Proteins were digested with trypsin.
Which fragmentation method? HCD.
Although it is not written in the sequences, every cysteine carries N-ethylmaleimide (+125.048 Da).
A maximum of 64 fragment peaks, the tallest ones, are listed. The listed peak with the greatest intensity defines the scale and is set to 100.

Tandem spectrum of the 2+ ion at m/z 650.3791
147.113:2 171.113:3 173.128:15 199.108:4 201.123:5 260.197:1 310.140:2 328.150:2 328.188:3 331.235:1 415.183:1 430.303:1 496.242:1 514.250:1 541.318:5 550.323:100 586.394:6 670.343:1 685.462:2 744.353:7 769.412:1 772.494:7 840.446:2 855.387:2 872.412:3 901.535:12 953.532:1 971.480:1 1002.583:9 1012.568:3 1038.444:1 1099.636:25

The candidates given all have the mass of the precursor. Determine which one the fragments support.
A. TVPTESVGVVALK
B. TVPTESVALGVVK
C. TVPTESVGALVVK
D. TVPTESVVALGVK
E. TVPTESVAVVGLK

A
The matched b and y ions number 12 for A, 9 for B, 9 for C, 9 for D and 10 for E.

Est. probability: 0.99
Annotated peaks:
147.113  y1
171.113  int. VA
173.128  a2
199.108  int. PT
201.123  b2
260.197  y2
310.140  int. PTE-H2O
328.150  int. PTE
331.235  y3
415.183  int. PTES
430.303  y4
514.250  int. PTESV
541.318  y11-H2O^2
550.323  y11^2
586.394  y6
685.462  y7
772.494  y8
901.535  y9
1002.583  y10
1099.636  y11